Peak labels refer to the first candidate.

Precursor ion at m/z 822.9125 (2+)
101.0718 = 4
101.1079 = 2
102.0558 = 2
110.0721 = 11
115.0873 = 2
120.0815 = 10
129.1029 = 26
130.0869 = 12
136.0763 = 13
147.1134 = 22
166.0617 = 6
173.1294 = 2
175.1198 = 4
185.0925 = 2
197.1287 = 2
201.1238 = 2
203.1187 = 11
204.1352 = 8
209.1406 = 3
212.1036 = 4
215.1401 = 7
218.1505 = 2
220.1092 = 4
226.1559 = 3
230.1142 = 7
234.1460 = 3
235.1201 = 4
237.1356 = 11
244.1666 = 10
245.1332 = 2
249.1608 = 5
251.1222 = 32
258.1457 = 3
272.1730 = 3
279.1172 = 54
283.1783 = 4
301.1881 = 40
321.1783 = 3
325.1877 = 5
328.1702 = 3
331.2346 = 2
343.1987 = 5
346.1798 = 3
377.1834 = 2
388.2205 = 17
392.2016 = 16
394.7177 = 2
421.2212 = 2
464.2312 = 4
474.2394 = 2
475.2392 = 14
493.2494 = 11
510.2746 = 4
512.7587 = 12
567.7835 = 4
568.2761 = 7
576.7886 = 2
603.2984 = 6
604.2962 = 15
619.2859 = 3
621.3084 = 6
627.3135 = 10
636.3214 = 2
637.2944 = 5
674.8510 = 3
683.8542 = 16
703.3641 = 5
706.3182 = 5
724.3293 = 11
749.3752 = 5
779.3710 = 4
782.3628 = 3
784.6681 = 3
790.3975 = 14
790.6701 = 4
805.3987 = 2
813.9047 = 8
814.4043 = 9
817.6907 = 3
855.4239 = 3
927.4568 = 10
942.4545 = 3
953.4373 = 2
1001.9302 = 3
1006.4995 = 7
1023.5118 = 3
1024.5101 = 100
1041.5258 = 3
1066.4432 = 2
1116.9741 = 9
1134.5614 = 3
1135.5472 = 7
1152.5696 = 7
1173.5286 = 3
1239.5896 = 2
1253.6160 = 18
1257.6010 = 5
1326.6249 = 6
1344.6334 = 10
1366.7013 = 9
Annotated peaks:
| m/z | ion |
|---|---|
| 101.0718 | immonium Q |
| 101.1079 | immonium K |
| 102.0558 | immonium E |
| 110.0721 | immonium H |
| 120.0815 | immonium F |
| 129.1029 | y1-H2O |
| 130.0869 | y1-NH3 |
| 147.1134 | y1 |
| 185.0925 | int SP |
| 197.1287 | int LT-H2O |
| 204.1352 | y2 |
| 212.1036 | int TQ-H2O |
| 215.1401 | int LT |
| 230.1142 | int TQ |
| 235.1201 | int PH |
| 245.1332 | int ML |
| 251.1222 | a2 |
| 279.1172 | b2 |
| 283.1783 | y3-H2O |
| 301.1881 | y3 |
| 325.1877 | int LTQ-H2O |
| 328.1702 | int MLT-H2O |
| 343.1987 | int LTQ |
| 346.1798 | int MLT |
| 388.2205 | y4 |
| 392.2016 | b3 |
| 421.2212 | int PHSV |
| 464.2312 | y9^2 |
| 474.2394 | int MLTQ |
| 475.2392 | b4-H2O |
| 493.2494 | b4 |
| 512.7587 | y10^2 |
| 567.7835 | y11-H2O^2 |
| 568.2761 | y11-NH3^2 |
| 576.7886 | y11^2 |
| 603.2984 | b5-H2O |
| 604.2962 | y6 |
| 621.3084 | b5 |
| 627.3135 | y12^2 |
| 637.2944 | int PHSVSE |
| 674.8510 | y13-H2O^2 |
| 683.8542 | y13^2 |
| 703.3641 | y7 |
| 749.3752 | y14^2 |
| 790.3975 | y8 |
| 813.9047 | prec-H2O^2 |
| 814.4043 | prec-H2O^2 iso1 |
| 855.4239 | b7 |
| 927.4568 | y9 |
| 942.4545 | b8 |
| 1006.4995 | y10-H2O |
| 1023.5118 | b9-H2O |
| 1024.5101 | y10 |
| 1041.5258 | b9 |
| 1134.5614 | y11-H2O |
| 1135.5472 | y11-NH3 |
| 1152.5696 | y11 |
| 1239.5896 | b11-H2O |
| 1253.6160 | y12 |
| 1257.6010 | b11 |
| 1326.6249 | b12-H2O |
| 1344.6334 | b12 |
| 1366.7013 | y13 |
Suggested sequence: FMLTQPHSVSESPGK
Est. probability: 99%
Other contenders: none
Modified residues: none
Molecular formula: C72H113N19O23S
Calculated mass: 1643.7977 Da
Backbone bonds with an ion: 13 of 14
Protein: Immunoglobulin lambda variable 6-57 (IGLV6-57, P01721)
Species: Homo sapiens
Order not shown by the fragments: S10-E11

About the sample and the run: Origin (species): Homo sapiens. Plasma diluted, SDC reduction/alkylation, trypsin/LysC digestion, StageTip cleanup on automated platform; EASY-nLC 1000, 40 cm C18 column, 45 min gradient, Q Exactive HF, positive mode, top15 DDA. Recorded for this sample: material: blood plasma; clinical group: obesity; extract: undepleted plasma digest. Frag. method: HCD.